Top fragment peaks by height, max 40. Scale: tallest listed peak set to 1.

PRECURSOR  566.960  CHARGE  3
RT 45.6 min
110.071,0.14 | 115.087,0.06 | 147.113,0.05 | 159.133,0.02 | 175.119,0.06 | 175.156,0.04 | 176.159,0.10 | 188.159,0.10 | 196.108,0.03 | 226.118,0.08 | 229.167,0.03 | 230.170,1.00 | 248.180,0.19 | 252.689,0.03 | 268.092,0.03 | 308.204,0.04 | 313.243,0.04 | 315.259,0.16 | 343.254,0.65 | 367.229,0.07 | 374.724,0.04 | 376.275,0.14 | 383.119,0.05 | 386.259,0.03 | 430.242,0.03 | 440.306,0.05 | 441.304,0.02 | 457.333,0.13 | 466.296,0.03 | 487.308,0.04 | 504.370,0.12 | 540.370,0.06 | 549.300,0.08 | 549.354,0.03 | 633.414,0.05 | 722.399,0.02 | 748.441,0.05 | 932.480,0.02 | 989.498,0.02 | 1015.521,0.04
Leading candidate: (+229.16)-IPT(+79.97)IERS(+79.97)HK(+229.16) (probable)
PTMs: a TMT 6/10/11-plex tag on the N-terminus, phosphorylation on T3, phosphorylation on S7 and a TMT 6/10/11-plex tag on K9 | Calculated mass: 1697.8673 Da | Intensity explained: 54% | Cleavages seen: 3 of 8 | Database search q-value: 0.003 | Protein match: Zinc finger protein 354A (ZNF354A, O60765) | Neutral mass: 1697.858 Da | Order not fixed by the main ion series: T3-H8
Explained peaks: 376.275 y1 | 343.254 b1 | 440.306 b2 | 315.259 a1 | 110.071 immonium H | 230.170 whole tag

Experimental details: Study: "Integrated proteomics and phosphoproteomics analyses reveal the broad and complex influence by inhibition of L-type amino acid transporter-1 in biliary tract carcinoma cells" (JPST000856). The sample was sourced from Homo sapiens. Conditions of this sample: strain: KKU-100; material: biliary tract cancer cells; extract: IMAC phosphopeptide enrichment. The enzyme used for digestion was trypsin. The data come from Q Exactive.